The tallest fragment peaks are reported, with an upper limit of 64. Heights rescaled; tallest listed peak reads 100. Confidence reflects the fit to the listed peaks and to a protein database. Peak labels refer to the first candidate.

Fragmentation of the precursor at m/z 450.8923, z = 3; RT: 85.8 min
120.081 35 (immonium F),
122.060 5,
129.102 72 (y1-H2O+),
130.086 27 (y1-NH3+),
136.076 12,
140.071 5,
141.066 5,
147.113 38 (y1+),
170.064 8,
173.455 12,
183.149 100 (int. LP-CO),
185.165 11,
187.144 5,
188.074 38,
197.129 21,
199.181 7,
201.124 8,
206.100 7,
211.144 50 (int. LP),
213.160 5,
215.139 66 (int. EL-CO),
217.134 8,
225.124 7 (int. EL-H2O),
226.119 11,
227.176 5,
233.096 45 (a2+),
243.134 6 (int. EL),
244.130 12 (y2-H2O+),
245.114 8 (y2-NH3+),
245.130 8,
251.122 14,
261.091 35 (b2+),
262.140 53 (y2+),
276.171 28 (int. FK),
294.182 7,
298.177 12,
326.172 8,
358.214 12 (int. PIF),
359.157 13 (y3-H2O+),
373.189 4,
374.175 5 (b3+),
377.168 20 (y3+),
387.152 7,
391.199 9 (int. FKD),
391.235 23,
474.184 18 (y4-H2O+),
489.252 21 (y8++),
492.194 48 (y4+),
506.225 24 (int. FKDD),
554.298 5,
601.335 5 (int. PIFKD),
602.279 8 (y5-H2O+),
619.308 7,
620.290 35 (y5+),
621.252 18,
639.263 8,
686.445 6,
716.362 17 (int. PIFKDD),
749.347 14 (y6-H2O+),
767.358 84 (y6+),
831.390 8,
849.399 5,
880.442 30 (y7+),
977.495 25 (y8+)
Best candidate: MELPIFKDDDK
Assignment confidence: 0.99
PTMs: none | Chemical formula: C60H95N13O20S | Mass error: +1.0 ppm | Matched intensity: 76% | Backbone bonds with an ion: 9 of 10 | Precursor neutral mass: 1349.655 Da | Order not shown by the fragments: M1-E2

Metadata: Taxon: Fusobacterium nucleatum subsp. nucleatum ATCC 23726. The sample: strain: ATCC 23726; material: cells; genome: NZ_CP028109.1. Proteolysis was carried out with trypsin. Spectra were acquired by HCD fragmentation; the instrument was Orbitrap Fusion.